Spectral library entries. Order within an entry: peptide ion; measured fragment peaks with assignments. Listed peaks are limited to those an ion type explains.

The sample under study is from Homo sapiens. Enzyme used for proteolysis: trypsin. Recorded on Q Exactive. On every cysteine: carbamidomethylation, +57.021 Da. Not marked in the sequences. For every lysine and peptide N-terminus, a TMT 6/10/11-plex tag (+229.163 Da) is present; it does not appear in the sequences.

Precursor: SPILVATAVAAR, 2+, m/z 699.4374
112.087	5	imm(R-NH3)
115.087	4	internal AA-CO
143.082	3	internal AA
143.118	3	internal VA-CO
155.082	4	internal AT-H2O
157.108	2	y(1)-H2O+
158.092	10	y(1)-NH3+
171.113	5	internal VA
173.092	4	internal AT
175.119	38	y(1)+
183.149	24	internal PI-CO
185.165	3	internal LV-CO
211.144	24	internal PI
213.160	4	internal LV
226.119	6	internal ATA-H2O
229.130	7	y(2)-NH3+
230.170	100	cleaved tag
242.150	3	internal AVA
244.129	3	internal ATA
246.156	5	y(2)+
254.150	6	internal VAT-H2O
272.160	5	internal VAT
289.208	41	a(1)+
300.167	7	y(3)-NH3+
317.202	43	b(1)+
324.228	27	internal PIL
343.197	8	internal VATA
399.236	2	y(4)-NH3+
414.256	2	b(2)+
416.261	4	y(4)+
423.297	11	internal PILV
487.298	8	y(5)+
494.333	7	internal PILVA
499.344	15	a(3)+
527.339	31	b(3)+
588.345	6	y(6)+
595.381	3	internal PILVAT
612.428	8	a(4)+
640.423	62	b(4)+
659.384	17	y(7)+
711.497	2	a(5)+
739.491	24	b(5)+
758.452	18	y(8)+
810.529	16	b(6)+
871.537	25	y(9)+
893.566	9	b(7)-H2O+
911.575	9	b(7)+
964.602	5	b(8)-H2O+
982.613	6	b(8)+
984.618	10	y(10)+
1063.666	2	b(9)-H2O+
1081.672	60	b(9)+
Assignment confidence: almost certain

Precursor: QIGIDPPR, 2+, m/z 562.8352
112.087	2	imm(R-NH3)
157.108	1	y(1)-H2O+
158.092	4	y(1)-NH3+
175.119	46	y(1)+
195.112	3	internal PP
230.170	20	cleaved tag
254.161	2	y(2)-H2O+
255.145	11	y(2)-NH3+
272.172	8	y(2)+
330.234	12	a(1)+
358.228	35	b(1)+
369.224	100	y(3)+
443.318	5	a(2)+
471.313	11	b(2)+
528.334	19	b(3)+
613.423	5	a(4)+
641.418	9	b(4)+
739.418	3	b(5)-NH3+
756.445	54	b(5)+
Assignment confidence: almost certain

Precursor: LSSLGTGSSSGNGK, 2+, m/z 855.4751
230.170	100	cleaved tag
315.259	16	a(1)+
343.254	18	b(1)+
376.276	14	y(1)+
402.292	3	a(2)+
412.276	2	b(2)-H2O+
430.287	15	b(2)+
433.298	9	y(2)+
489.324	9	a(3)+
499.308	5	b(3)-H2O+
517.319	18	b(3)+
547.341	4	y(3)+
602.408	6	a(4)+
604.362	6	y(4)+
612.391	2	b(4)-H2O+
630.403	6	b(4)+
687.425	7	b(5)+
691.394	6	y(5)+
760.477	3	a(6)+
770.462	1	b(6)-H2O+
778.427	4	y(6)+
788.473	3	b(6)+
845.494	4	b(7)+
846.475	2	p-H2O++
865.457	3	y(7)+
904.535	2	a(8)+
922.481	7	y(8)+
932.526	2	b(8)+
991.565	1	a(9)+
1019.565	1	b(9)+
1023.528	4	y(9)+
1062.543	2	y(10)-H2O+
1063.522	2	y(10)-NH3+
1080.553	8	y(10)+
1106.589	2	b(10)+
1176.612	1	y(11)-NH3+
1193.632	2	y(11)+
1367.699	3	y(13)+
Assignment confidence: almost certain

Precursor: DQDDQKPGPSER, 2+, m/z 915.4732
112.087	5	imm(R-NH3)
175.119	34	y(1)+
230.170	100	cleaved tag
345.198	33	b(1)+
445.260	12	a(2)+
455.319	5	internal KP
471.219	7	y(4)-NH3+
473.254	7	b(2)+
486.324	11	internal QK
500.293	5	y(7)++
528.241	7	y(5)-NH3+
545.266	8	y(5)+
564.322	25	y(8)++
588.283	32	b(3)+
594.818	8	b(6)++
621.836	16	y(9)++
625.294	14	y(6)-NH3+
642.322	59	y(6)+
671.856	8	b(8)++
685.301	6	b(4)-H2O+
703.311	52	b(4)+
734.870	5	y(11)-NH3++
743.380	6	y(11)++
763.891	6	b(10)++
831.366	11	b(5)+
906.466	6	p-H2O++
906.963	14	p-NH3++
982.547	5	y(7)-NH3+
1110.613	22	y(8)-NH3+
1127.640	33	y(8)+
1160.630	13	a(6)+
1188.625	11	b(6)+
1242.666	22	y(9)+
1485.755	7	y(11)+
Assignment confidence: almost certain